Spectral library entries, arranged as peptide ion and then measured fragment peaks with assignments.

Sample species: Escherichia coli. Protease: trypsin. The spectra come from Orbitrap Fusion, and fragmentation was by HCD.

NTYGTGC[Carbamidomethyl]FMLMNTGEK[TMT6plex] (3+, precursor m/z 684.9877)
110.071   69
120.081   334 [imm F]
136.076   382 [imm Y]
143.081   168
159.076   84 [internal GT]
169.133   61
170.092   65
171.076   186
175.119   53
176.166   78
181.608   135
188.103   404 [a2]
188.166   51
198.087   194 [b2-H2O]
216.098   375 [b2]
217.137   122 [internal ML-CO]
218.059   76 [internal GC[Carbamidomethyl]]
230.176   545
237.123   80
245.132   73 [internal ML]
246.090   96 [internal MN]
248.187   144
279.116   74 [internal FM]
308.106   53 [internal C[Carbamidomethyl]F]
345.203   58
357.706   75
361.150   85 [b3-H2O]
365.127   84 [internal GC[Carbamidomethyl]F]
376.282   832 [y1]
379.161   61 [b3]
380.217   55 [y5-H2O++]
439.146   51 [internal C[Carbamidomethyl]FM]
473.334   134
487.314   77 [y2-H2O]
496.259   76
505.324   353 [y2]
523.350   68
562.346   999 [y3]
645.383   93 [y4-H2O]
654.811   276
663.393   420 [y4]
673.378   52
716.887   67
717.390   72
735.502   71
736.506   77
759.426   171 [y5-H2O]
760.413   219 [y5-NH3]
768.866   182
777.436   426 [y5]
825.887   77
883.338   78 [b8-H2O]
884.334   89 [b8-NH3]
890.465   115 [y6-H2O]
891.456   174 [y6-NH3]
908.476   169 [y6]
909.479   193 [y6 M+1]
1003.547   55 [y7-H2O]
1004.541   76 [y7-NH3]
1005.540   78 [y7-NH3 M+1]
1015.375   57 [b9-NH3]
1021.558   61 [y7]
1025.566   65
1211.633   163
Chance of being right: 0.99